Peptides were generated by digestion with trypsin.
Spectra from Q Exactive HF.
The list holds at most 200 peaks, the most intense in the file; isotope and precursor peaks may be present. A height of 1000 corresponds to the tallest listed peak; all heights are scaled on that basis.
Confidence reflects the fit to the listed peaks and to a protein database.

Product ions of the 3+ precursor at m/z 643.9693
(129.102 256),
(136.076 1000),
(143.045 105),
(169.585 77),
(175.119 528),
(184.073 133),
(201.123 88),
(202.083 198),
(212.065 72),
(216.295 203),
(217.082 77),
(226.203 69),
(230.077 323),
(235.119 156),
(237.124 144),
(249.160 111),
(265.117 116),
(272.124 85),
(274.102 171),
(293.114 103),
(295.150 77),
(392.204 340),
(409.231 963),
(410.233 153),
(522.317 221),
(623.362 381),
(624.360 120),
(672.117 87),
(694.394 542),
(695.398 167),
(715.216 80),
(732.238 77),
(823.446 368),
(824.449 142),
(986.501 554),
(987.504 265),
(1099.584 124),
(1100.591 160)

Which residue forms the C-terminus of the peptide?
Residue: arginine (R).

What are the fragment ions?
136.076  Imm-Y
409.231  y3
986.501  y8
694.394  y6
175.119  y1
623.362  y5
823.446  y7
392.204  y3-NH3
230.077  b2
987.504  y8 isotope
522.317  y4
202.083  a2
274.102  internal DTG
695.398  y6 isotope
1100.591  y9 isotope
235.119  internal PH
410.233  y3 isotope
824.449  y7 isotope
1099.584  y9
624.360  y5 isotope
265.117  internal YE-CO
293.114  internal YE
272.124  internal GDV
715.216  b7-NH3
732.238  b7
217.082  internal DT
295.150  y2-NH3
212.065  b2-H2O

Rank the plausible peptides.
NDNDTGDVLYEATLPHR, confident, 99%

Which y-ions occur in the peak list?
y1, y3, y4, y5, y6, y7, y8 and y9.

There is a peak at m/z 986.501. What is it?
The peak at m/z 986.501 is the ion y8, which here means the last 8 residues (YEATLPHR), charge 1+.

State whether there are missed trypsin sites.
No, none.